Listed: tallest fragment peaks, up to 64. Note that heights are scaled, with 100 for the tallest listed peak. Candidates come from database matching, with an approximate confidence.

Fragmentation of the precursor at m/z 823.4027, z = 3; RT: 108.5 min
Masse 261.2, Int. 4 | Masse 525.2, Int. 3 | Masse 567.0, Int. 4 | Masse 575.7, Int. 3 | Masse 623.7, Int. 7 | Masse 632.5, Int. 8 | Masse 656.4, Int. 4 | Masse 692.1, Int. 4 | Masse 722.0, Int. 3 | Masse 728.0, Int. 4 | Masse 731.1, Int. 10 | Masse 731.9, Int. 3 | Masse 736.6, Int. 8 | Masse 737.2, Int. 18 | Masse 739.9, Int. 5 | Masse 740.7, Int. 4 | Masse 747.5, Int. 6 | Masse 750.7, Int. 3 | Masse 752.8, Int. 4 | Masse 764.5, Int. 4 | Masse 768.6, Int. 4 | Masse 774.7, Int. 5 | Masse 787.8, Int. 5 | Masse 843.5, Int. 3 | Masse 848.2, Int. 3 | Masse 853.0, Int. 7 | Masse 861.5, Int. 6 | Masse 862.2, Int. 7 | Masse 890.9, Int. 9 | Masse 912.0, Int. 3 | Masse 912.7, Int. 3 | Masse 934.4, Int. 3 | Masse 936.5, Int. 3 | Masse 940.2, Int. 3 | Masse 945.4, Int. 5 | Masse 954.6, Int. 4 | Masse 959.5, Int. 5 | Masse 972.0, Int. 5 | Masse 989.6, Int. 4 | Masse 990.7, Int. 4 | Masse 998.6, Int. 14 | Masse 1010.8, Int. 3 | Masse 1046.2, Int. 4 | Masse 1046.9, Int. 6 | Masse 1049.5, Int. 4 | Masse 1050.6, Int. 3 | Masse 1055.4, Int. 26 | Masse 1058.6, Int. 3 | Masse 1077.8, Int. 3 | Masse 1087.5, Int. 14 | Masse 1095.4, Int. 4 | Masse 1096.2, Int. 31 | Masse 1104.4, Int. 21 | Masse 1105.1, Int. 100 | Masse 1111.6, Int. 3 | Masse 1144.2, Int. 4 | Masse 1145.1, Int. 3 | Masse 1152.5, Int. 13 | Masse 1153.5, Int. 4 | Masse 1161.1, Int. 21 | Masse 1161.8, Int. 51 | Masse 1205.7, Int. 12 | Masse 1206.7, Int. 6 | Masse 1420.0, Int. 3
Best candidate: TSFNDKAN(+0.98)GLTISQGWTTANVLE
ID confidence: 0.90
Calculated monoisotopic mass: 2467.1867 Da
Error: -0.2 ppm
Bond coverage: 10 of 22
Protein match: Non-selective voltage-gated ion channel (por1, Q9P544)
Location: 58-80
Precursor neutral mass: 2467.186 Da
Matched peaks:
Masse 261.2, Int. 4 y2 | Masse 525.2, Int. 3 n/a | Masse 567.0, Int. 4 n/a | Masse 575.7, Int. 3 n/a | Masse 623.7, Int. 7 n/a | Masse 632.5, Int. 8 b12++ | Masse 656.4, Int. 4 n/a | Masse 692.1, Int. 4 n/a | Masse 722.0, Int. 3 n/a | Masse 728.0, Int. 4 n/a | Masse 731.1, Int. 10 b14-H2O++ | Masse 731.9, Int. 3 n/a | Masse 736.6, Int. 8 n/a | Masse 737.2, Int. 18 n/a | Masse 739.9, Int. 5 b14++ | Masse 740.7, Int. 4 n/a | Masse 747.5, Int. 6 n/a | Masse 750.7, Int. 3 n/a | Masse 752.8, Int. 4 n/a | Masse 764.5, Int. 4 b7 | Masse 768.6, Int. 4 b15++ | Masse 774.7, Int. 5 n/a | Masse 787.8, Int. 5 n/a | Masse 843.5, Int. 3 n/a | Masse 848.2, Int. 3 n/a | Masse 853.0, Int. 7 n/a | Masse 861.5, Int. 6 n/a | Masse 862.2, Int. 7 n/a | Masse 890.9, Int. 9 n/a | Masse 912.0, Int. 3 b17++ | Masse 912.7, Int. 3 n/a | Masse 934.4, Int. 3 n/a | Masse 936.5, Int. 3 b9 | Masse 940.2, Int. 3 n/a | Masse 945.4, Int. 5 n/a | Masse 954.6, Int. 4 n/a | Masse 959.5, Int. 5 n/a | Masse 972.0, Int. 5 n/a | Masse 989.6, Int. 4 n/a | Masse 990.7, Int. 4 y9 | Masse 998.6, Int. 14 n/a | Masse 1010.8, Int. 3 n/a | Masse 1046.2, Int. 4 n/a | Masse 1046.9, Int. 6 n/a | Masse 1049.5, Int. 4 b10 | Masse 1050.6, Int. 3 b10 isotope | Masse 1055.4, Int. 26 b20++ | Masse 1058.6, Int. 3 n/a | Masse 1077.8, Int. 3 n/a | Masse 1087.5, Int. 14 n/a | Masse 1095.4, Int. 4 n/a | Masse 1096.2, Int. 31 n/a | Masse 1104.4, Int. 21 b21++ | Masse 1105.1, Int. 100 n/a | Masse 1111.6, Int. 3 n/a | Masse 1144.2, Int. 4 n/a | Masse 1145.1, Int. 3 n/a | Masse 1152.5, Int. 13 b22-NH3++ or b22-H2O++ | Masse 1153.5, Int. 4 n/a | Masse 1161.1, Int. 21 b22++ | Masse 1161.8, Int. 51 n/a | Masse 1205.7, Int. 12 y11 | Masse 1206.7, Int. 6 y11 isotope | Masse 1420.0, Int. 3 n/a

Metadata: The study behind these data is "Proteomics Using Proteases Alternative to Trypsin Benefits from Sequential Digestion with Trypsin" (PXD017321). The sample is from Schizosaccharomyces pombe OY26. Peptides were fragmented with CID and the spectra were recorded on LTQ Orbitrap Elite. MS2 resolution: low (0.5 m/z tolerance).